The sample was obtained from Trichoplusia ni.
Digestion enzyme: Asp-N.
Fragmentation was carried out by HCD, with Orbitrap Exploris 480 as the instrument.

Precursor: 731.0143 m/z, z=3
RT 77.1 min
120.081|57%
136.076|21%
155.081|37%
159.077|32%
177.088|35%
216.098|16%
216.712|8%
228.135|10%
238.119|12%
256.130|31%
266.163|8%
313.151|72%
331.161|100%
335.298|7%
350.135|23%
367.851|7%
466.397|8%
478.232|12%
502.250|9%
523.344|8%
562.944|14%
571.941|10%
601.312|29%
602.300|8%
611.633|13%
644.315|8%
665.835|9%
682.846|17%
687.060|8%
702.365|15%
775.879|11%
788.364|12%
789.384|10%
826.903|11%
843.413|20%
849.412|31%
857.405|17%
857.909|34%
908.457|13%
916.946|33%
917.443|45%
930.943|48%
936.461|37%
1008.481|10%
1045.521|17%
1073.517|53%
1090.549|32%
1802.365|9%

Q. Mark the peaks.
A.
177.09,y2
331.16,y4
478.23,y5
502.25,b4
702.37,b6
789.38,b7
936.46,b8
1073.52,b9
601.31,b10^2+
682.85,b11^2+
775.88,b13^2+
857.41,b14^2+
930.94,b15^2+
159.08,y2-18
216.10,y3-18
313.15,y4-18
1045.52,a9
155.08,internal PG
238.12,internal PGT-18
256.13,internal PGT
266.16,internal HK
350.14,internal YGE
120.08,immonium F
136.08,immonium Y
857.91,b14^2+ isotope

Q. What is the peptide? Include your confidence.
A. DRVMTVSFHKYGEYFPGTG
Conf.: 0.99

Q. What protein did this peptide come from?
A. Histone deacetylase (LOC113496752, A0A7E5VU84), residues 192 to 210; number of other genes with the same peptide: 1.

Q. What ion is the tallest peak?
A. m/z 331.161 is assigned as y4, that is, the last 4 residues (PGTG), charge 1+.

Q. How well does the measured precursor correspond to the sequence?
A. The m/z should be 731.0141 in theory, so the error is +0.3 ppm.

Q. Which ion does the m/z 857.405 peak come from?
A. The identity of the m/z 857.405 peak is b14^2+: the first 14 residues (DRVMTVSFHKYGEY), charge 2+.